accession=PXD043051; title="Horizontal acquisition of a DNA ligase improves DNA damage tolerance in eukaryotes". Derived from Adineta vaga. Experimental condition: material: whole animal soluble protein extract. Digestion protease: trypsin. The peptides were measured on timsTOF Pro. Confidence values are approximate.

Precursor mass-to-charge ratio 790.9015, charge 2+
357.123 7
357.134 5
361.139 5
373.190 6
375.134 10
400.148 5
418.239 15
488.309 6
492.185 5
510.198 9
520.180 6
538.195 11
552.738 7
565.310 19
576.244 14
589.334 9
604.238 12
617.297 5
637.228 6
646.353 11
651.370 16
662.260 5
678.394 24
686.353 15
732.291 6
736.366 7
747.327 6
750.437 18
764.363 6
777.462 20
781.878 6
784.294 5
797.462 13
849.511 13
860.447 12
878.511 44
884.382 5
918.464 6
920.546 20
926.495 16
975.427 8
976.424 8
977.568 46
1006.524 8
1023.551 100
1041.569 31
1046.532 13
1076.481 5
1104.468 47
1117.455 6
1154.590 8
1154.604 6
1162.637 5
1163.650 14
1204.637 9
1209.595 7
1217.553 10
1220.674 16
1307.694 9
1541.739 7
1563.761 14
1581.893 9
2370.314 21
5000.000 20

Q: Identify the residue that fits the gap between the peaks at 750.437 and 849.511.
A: The interval measures 99.074 and matches valine (V), residue mass 99.068.

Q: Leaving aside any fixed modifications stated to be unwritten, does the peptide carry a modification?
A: No modification to report.

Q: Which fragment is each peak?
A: 361.139 [b4+]; 400.148 [b5-H2O+]; 488.309 [y4+]; 576.244 [a6+]; 604.238 [b6+]; 651.370 [y5+]; 732.291 [b8+]; 750.437 [y6+]; 849.511 [y7+]; 920.546 [y8+]; 977.568 [y9+]; 1163.650 [y10+]; 1220.674 [y11+]; 1307.694 [y12+]

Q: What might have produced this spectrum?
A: DSASGWGAVVYVIEK (very strong, 99%)
Likely also present: EMNYYTVLFGVSR/2 at m/z 789.89, with 375.134 [b3+]; 418.239 [y4+]; 538.195 [b4+]; 565.310 [y5+]; 678.394 [y6+]; 777.462 [y7+]; 878.511 [y8+]; 1041.569 [y9+]; 1204.637 [y10+]